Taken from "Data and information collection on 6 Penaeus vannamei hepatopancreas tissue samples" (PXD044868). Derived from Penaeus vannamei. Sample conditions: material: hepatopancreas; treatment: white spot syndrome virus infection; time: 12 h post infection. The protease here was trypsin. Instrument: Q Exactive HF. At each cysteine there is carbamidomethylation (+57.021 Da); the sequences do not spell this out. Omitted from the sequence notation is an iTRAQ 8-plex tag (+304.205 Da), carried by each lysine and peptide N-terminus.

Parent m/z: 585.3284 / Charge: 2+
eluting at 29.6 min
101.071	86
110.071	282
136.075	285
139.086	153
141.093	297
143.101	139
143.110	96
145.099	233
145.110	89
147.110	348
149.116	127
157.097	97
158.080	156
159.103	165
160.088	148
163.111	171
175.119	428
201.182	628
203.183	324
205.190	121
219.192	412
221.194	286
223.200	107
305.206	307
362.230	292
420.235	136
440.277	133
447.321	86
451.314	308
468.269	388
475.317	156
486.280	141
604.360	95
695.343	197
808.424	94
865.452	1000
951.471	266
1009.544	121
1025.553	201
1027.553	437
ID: GISFSQAR
Est. probability: 0.90
Mods: only the fixed ones
Theoretical neutral mass: 1168.6507 Da
Mass error: -7.2 ppm
Explained intensity: 14%
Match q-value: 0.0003
Measured neutral mass: 1168.642 Da
Order not fixed by the main ion series: S3-A7
Annotation: {"imm Q": 101.07, "y1": 175.12, "b1": 362.23, "a2": 447.32, "b2": 475.32, "y6": 695.34, "y7": 808.42}